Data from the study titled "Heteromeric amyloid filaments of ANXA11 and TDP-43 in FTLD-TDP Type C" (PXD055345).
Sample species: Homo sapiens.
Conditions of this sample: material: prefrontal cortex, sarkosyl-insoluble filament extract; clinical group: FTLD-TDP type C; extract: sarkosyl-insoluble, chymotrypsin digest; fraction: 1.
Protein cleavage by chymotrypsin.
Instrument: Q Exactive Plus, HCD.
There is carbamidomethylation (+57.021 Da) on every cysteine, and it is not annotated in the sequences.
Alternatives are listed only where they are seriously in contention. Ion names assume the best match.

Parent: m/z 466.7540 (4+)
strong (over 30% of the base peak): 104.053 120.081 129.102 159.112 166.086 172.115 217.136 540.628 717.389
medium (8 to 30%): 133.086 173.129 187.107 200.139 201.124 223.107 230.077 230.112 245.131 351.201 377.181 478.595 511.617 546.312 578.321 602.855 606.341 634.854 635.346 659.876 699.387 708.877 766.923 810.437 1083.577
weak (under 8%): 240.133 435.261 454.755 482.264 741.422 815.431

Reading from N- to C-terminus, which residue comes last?
Residue: phenylalanine (F).

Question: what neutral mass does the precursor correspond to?
1862.987 Da. Working: subtract the proton mass 1.00728 from the m/z, then multiply by 4.

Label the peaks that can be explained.
imm. M: 104.05
imm. F: 120.08
SV-CO internal: 159.11
y(1): 166.09
LS-CO internal: 173.13
SV internal: 187.11
LS internal: 201.12
a(2): 217.14
y(2): 223.11
DN internal: 230.08
b(2): 245.13
y(3): 351.20
y(12) 3+: 478.60
y(8) 2+: 482.26
y(13) 3+: 511.62
y(14) 3+: 540.63
y(9) 2+: 546.31
y(15) 3+: 578.32
y(10) 2+: 602.86
y(11) 2+: 659.88
y(12)-NH3 2+: 708.88
y(12) 2+: 717.39
y(13) 2+: 766.92
y(14) 2+: 810.44

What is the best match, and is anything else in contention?
MLSVDNLKLRDVEKGF, probability 99%

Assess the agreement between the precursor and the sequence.
Since the calculated m/z is 466.7554, the error works out to -3.0 ppm.

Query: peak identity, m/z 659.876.
mz=659.876; ion=y(11) 2+; description=the last 11 residues (NLKLRDVEKGF), charge 2+